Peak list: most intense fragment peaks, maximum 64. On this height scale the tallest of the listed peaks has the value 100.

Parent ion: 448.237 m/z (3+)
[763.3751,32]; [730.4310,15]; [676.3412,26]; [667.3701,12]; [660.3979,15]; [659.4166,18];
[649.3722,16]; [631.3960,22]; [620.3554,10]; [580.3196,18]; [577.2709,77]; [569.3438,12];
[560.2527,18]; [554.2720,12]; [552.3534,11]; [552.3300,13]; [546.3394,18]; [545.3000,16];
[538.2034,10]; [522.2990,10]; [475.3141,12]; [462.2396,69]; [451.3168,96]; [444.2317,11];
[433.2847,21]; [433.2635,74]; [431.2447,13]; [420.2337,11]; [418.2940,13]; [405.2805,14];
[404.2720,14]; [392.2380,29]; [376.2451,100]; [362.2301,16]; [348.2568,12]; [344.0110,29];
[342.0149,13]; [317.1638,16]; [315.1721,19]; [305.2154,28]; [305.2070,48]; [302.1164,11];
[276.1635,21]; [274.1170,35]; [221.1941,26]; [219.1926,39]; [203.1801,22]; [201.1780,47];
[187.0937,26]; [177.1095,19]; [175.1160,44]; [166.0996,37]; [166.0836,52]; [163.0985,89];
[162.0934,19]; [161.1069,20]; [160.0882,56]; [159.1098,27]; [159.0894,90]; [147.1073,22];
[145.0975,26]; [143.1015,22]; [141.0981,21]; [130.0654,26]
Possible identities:
* [iTRAQ8plex]-AGFSVDWTR | 99%
PTMs: an iTRAQ 8-plex tag on the N-terminus; Molecular formula: C54[13C]7H91N16[15N]O17; Theoretical neutral mass: 1341.6984 Da; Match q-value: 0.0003; Source protein: Leucine--tRNA ligase (leuS, A0A097QTN9); Protein's organism: Thermococcus eurythermalis; Residues the ladder does not order: none
Fragment matches: 159.09 [imm(W)], 175.12 [y1], 276.16 [y2], 305.21 [tag ion], 348.26 [a1], 376.25 [b1], 405.28 [a2], 433.26 [b2], 444.23 [y3-H2O], 462.24 [y3], 552.35 [a3], 560.25 [y4-NH3], 577.27 [y4], 649.37 [b4-H2O], 667.37 [b4], 676.34 [y5], 763.38 [y6]

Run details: The sample was obtained from Thermococcus eurythermalis. Cells lysed in urea/thiourea/CHAPS, reduced, alkylated, acetone precipitated, trypsin digested, 8-plex iTRAQ labelled, pooled, SCX fractionated into 20 fractions; nano-LC C18 35 min gradient, TripleTOF 5600 IDA. Experimental condition: strain: A501; material: cells; medium: Thermococcales rich medium; genome: CP008887-CP008888. Proteolysis: trypsin. Which instrument? TripleTOF 5600.